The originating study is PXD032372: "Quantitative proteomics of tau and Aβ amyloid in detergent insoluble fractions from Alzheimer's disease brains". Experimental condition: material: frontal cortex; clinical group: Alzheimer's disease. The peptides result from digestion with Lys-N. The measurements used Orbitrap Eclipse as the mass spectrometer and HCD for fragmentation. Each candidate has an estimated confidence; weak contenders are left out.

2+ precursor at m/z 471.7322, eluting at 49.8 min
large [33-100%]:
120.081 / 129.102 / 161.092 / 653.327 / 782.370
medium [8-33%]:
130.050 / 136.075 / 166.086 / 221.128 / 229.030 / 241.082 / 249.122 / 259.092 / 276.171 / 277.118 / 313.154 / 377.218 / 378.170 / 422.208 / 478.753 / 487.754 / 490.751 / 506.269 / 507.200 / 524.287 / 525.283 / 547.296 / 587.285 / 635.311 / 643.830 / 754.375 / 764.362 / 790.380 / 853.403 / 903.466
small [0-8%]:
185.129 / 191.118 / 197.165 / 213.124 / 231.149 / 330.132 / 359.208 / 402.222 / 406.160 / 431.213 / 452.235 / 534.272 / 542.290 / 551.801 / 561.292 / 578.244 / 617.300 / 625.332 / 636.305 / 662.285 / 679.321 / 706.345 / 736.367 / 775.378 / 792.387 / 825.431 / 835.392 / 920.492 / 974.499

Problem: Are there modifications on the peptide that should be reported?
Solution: No, none to report.

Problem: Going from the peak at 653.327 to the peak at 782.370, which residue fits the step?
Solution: Gap: 129.043 | Match: glutamate (E) | Residue mass: 129.043

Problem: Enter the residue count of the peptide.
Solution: Number of residues: 8.

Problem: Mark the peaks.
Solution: 120.08 is Imm-F; 782.37 is b6; 161.09 is y2; 653.33 is b5; 524.29 is b4; 764.36 is b6-H2O; 754.38 is a6; 853.40 is b7; 377.22 is b3; 249.12 is FT internal; 276.17 is b2; 277.12 is FE internal; 241.08 is EE-H2O internal; 221.13 is FT-CO internal; 259.09 is EE internal; 625.33 is a5; 406.16 is FEE internal; 636.31 is b5-NH3; 359.21 is b3-H2O; 835.39 is b7-H2O

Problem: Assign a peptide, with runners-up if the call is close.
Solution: KFTFEEAA (very high, 99%)

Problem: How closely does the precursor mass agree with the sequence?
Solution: Expected m/z 471.7320; deviation +0.4 ppm.